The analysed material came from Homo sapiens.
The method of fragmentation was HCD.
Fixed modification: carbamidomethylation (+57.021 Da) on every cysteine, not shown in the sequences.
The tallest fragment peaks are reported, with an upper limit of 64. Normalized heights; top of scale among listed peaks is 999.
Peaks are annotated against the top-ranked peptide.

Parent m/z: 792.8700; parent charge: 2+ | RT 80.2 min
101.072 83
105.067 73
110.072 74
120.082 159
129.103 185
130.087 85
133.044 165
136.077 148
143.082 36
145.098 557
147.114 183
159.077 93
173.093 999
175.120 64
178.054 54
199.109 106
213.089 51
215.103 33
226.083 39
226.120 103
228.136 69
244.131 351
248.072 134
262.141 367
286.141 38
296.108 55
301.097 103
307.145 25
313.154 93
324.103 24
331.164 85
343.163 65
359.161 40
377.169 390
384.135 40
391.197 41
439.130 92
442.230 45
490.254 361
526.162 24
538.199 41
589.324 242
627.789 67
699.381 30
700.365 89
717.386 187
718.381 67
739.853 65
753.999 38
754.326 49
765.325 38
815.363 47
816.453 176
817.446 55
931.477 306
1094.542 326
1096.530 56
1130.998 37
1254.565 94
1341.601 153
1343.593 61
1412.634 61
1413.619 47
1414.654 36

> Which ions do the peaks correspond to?
147.114 (y(1)); 262.141 (y(2)); 377.169 (y(3)); 490.254 (y(4)); 589.324 (y(5)); 717.386 (y(6)); 816.453 (y(7)); 931.477 (y(8)); 1094.542 (y(9)); 1254.565 (y(10)); 627.789 (y(10)^2+); 1341.601 (y(11)); 1412.634 (y(12)); 173.093 (b(2)); 244.131 (b(3)); 331.164 (b(4)); 129.103 (y(1)-18); 130.087 (y(1)-17); 359.161 (y(3)-18); 226.120 (b(3)-18); 313.154 (b(4)-18); 145.098 (a(2)); 143.082 (int(AA)); 159.077 (int(AS)); 215.103 (int(DV)); 228.136 (int(VQ)); 248.072 (int(SC)); 296.108 (int(CY-28)); 324.103 (int(CY)); 343.163 (int(DVQ)); 439.130 (int(CYD)); 442.230 (int(DVQV)); 526.162 (int(SCYD)); 538.199 (int(CYDV)); 101.072 (Imm-Q); 133.044 (Imm-C(cam)); 136.077 (Imm-Y)

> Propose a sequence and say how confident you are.
TAASCYDVQVIDDK
Conf.: very high

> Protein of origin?
Acyl-coenzyme A synthetase ACSM2B, mitochondrial (ACSM2B, Q68CK6), residues 385 to 398.